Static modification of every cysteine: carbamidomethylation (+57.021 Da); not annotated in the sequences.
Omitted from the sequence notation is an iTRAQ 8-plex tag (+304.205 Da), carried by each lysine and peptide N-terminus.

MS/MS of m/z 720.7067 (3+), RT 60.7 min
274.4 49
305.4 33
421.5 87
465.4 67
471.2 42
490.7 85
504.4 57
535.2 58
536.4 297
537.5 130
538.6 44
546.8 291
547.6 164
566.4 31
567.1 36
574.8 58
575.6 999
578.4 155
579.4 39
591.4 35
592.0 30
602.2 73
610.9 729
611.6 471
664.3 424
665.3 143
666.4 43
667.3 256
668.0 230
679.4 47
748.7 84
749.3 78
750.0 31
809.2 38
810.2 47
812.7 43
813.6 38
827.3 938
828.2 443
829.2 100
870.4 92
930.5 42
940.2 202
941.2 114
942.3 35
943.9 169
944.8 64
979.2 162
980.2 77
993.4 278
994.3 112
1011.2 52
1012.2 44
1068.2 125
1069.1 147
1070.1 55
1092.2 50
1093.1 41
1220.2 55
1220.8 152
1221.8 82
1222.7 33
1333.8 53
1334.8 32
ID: CITGDQLGALYQDFVR (0.99)
Molecular formula: C88[13C]7H150N25[15N]O29S
Monoisotopic mass: 2159.0988 Da
Error: -0.2 ppm
Cleavages seen: 11 of 15
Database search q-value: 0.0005
Order not fixed by the main ion series: C1-I2, G4-Q6, V15-R16
Ion assignments:
536.4	y(4)
664.3	y(5)
827.3	y(6)
940.2	y(7)
591.4	y(10)++
578.4	b(2)
679.4	b(3)
979.2	b(6)
546.8	b(7)++
575.6	b(8)++
610.9	b(9)++
1333.8	b(10)
667.3	b(10)++
748.7	b(11)++
870.4	b(13)++
943.9	b(14)++
810.2	y(6)-NH3
993.4	b(15)++ or y(8)-H2O
537.5	y(4) iso1
579.4	b(2) iso1
665.3	y(5) iso1
828.2	y(6) iso1
941.2	y(7) iso1
980.2	b(6) iso1
1334.8	b(10) iso1

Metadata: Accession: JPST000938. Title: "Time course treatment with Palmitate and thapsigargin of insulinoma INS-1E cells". Organism(s): Rattus rattus. Conditions of this sample: material: INS-1E insulinoma cells; strain: INS-1E. Digested with trypsin. Run on LTQ Orbitrap Velos, fragmented with CID. The fragment scans are low resolution (about ±0.5 m/z).